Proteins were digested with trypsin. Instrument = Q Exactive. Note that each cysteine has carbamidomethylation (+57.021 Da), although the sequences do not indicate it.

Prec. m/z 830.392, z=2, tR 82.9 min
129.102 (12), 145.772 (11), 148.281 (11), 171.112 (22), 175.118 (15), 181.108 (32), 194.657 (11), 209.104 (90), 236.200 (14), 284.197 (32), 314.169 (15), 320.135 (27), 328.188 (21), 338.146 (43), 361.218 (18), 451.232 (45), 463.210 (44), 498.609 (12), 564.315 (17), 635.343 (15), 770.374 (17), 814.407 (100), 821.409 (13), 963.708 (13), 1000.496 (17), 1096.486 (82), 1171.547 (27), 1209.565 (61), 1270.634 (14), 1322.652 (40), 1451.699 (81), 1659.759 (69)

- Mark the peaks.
  y1: 175.118
a2: 181.108
b2: 209.104
int AEL: 314.169
b3-H2O: 320.135
b3: 338.146
b4: 451.232
y3: 463.210
b5: 564.315
y9: 1096.486
y10: 1209.565
y11: 1322.652
y12: 1451.699

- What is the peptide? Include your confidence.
  HAELIANSFVDQCR
Confidence: strong

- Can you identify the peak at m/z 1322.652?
  The identity of the m/z 1322.652 peak is y11: the last 11 residues (LIANSFVDQCR), charge 1+.

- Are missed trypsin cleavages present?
  No site was missed.

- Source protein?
  Ataxin-10 (Atxn10, Q9ER24), residues 271 to 284.

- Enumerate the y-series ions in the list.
  y1, y3, y9, y10, y11 and y12.